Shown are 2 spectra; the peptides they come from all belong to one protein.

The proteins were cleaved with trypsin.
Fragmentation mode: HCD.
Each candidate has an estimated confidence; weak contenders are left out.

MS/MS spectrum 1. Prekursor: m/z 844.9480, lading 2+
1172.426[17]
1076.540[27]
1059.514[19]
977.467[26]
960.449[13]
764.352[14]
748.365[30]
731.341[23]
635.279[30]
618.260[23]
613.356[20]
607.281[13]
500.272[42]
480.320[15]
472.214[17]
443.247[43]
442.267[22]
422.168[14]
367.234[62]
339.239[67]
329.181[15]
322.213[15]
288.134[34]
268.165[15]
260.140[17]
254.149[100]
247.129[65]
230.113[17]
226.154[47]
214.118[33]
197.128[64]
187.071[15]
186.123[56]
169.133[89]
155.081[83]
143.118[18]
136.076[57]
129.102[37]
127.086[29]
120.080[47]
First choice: NVNSGYITQVIGPVID
Match confidence: 99%
Other candidates: none
Matched peaks: immonium Y (136.076) | a2 (186.123) | b2 (214.118) | y2 (247.129) | internal GPV (254.149) | internal IGP (268.165) | internal TQV (329.181) | internal VIGP (367.234) | internal NSGY (422.168) | internal ITQV (442.267) | y4 (443.247) | b5 (472.214) | y5 (500.272) | a6 (607.281) | y6 (613.356) | b6 (635.279) | b7-NH3 (731.341) | b7 (748.365) | b9-NH3 (960.449) | b9 (977.467) | b10-NH3 (1059.514) | b10 (1076.540)

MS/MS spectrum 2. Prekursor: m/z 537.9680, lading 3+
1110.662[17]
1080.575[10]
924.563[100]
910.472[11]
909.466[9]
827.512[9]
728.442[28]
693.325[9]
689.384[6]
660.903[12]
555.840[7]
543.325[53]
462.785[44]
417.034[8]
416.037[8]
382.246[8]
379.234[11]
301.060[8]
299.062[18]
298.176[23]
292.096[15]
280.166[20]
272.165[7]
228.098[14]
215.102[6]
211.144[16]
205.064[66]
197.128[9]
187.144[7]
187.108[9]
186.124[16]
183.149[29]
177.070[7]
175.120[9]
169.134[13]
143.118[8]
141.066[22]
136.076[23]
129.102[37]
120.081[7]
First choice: M[+15.9949]GSPISVPVGKPTLGR
Match confidence: 99%
Other candidates: none
Matched peaks: b2-CH4SO (141.066) | internal VP-CO (169.134) | y1 (175.120) | a2 (177.070) | internal PI-CO (183.149) | internal GK (186.124) | internal SV (187.108) | internal VP (197.128) | b2 (205.064) | internal PI (211.144) | b3-CH4SO (228.098) | y5^2 (272.165) | internal SPI-H2O (280.166) | b3 (292.096) | internal SPI (298.176) | internal PVGK (382.246) | y9^2 (462.785) | y5 (543.325) | y11^2 (555.840) | y13^2 (660.903) | y7 (728.442) | y8 (827.512) | y9 (924.563) | y11 (1110.662)

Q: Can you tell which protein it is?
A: ATP synthase subunit beta (atpB, A0A6B7ILI1, Scytosiphon promiscuus).

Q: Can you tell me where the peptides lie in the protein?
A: NVNSGYITQVIGPVID (11-26), MGSPISVPVGKPTLGR (83-98).

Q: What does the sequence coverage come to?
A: Covered residues: 32/481 (7%).